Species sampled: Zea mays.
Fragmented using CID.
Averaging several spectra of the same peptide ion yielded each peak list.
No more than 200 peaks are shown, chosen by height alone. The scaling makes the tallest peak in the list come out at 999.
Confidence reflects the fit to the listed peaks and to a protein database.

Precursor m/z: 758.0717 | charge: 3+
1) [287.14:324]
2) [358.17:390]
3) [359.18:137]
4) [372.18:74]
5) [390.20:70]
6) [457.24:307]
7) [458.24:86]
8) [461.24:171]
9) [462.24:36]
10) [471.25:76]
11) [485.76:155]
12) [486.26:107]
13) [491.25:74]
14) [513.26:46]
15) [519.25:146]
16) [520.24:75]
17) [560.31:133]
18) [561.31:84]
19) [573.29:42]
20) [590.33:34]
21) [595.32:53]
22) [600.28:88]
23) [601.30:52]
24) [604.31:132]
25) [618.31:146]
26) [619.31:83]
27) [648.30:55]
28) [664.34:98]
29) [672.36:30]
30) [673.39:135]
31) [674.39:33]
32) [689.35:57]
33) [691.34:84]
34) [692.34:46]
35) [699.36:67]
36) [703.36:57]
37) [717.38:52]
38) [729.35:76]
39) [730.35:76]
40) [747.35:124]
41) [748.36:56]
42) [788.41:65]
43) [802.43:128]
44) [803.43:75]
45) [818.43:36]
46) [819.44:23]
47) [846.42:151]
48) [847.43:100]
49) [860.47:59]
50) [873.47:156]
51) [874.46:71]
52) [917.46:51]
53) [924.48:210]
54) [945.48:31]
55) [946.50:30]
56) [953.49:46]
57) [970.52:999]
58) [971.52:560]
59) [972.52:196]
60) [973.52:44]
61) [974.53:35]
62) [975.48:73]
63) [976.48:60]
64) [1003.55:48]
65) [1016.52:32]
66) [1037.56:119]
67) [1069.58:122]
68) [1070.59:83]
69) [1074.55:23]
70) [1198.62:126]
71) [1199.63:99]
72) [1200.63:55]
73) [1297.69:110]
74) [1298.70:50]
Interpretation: (+42.01)-MLAVFSGQVVEVPAELVAAGSR (0.99)
Modified residues: acetylation on the N-terminus | Bond coverage: 15 of 21 | Residues the ladder does not order: M1-L2, G7-V9, A19-R22
Ions assigned: y4 at 390.20, y5 +A at 461.24, y6 +V at 560.31, y7 +L at 673.39, y8 +E at 802.43, y9 +A at 873.47, y10 +P at 970.52, y10^2 at 485.76, y11 +V at 1069.58, y12 +E at 1198.62, y13 +V at 1297.69, b2 +(+42.01)-ML at 287.14, b3 +A at 358.17, b4 +V at 457.24, b5 +F at 604.31, b6 +S at 691.34, b9 +GQV at 975.48, b10 +V at 1074.55, y10-NH3 at 953.49, int(SGQV) at 372.18, b3+i at 359.18, b4+i at 458.24, y5+i at 462.24, y10^2+i at 486.26, y6+i at 561.31, y7+i at 674.39, b6+i at 692.34, y8+i at 803.43, y9+i at 874.46, y10+i at 971.52, y10+2i at 972.52, y10+3i at 973.52, b9+i at 976.48, y11+i at 1070.59, y12+i at 1199.63, y12+2i at 1200.63, y13+i at 1298.70